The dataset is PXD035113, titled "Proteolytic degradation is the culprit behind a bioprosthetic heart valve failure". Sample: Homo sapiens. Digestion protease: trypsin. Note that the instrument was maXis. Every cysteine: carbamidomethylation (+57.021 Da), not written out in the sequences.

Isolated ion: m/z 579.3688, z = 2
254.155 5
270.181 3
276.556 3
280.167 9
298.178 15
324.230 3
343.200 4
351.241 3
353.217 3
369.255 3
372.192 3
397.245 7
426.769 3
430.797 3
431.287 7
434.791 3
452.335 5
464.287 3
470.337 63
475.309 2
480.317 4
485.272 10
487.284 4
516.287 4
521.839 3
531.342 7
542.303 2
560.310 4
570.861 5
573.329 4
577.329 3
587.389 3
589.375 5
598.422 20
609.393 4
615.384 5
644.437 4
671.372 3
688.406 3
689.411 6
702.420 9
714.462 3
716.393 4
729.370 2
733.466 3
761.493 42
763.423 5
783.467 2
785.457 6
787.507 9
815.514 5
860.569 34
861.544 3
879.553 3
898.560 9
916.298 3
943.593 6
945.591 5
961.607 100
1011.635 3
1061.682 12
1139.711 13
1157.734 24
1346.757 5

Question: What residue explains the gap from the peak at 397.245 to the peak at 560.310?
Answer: gap=163.065; residue=tyrosine (Y); residue mass=163.063

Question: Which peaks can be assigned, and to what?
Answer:
- y5, 598.422
- y6 +Y, 761.493
- y8 +PS, 945.591
- b4, 397.245
- b5 +Y, 560.310
- b7 +PK, 785.457
- b9 +IL, 1011.635
- y8-H2O 2+, 464.287
- b5-H2O, 542.303
- precursor-NH3 2+, 570.861
- precursor, 1157.734

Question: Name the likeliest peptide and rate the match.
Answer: VIPSYPKILK - probable or VIPSYKPILK - unlikely

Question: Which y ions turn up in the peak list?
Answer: y5, y6 and y8.

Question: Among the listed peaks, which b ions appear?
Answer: b4, b5, b7 and b9.

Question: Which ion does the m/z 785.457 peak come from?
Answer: m/z 785.457, ion b7, the first 7 residues (VIPSYPK), charge 1+.

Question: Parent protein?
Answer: Adenylate kinase 8 (AK8, Q96MA6), residues 229 to 238.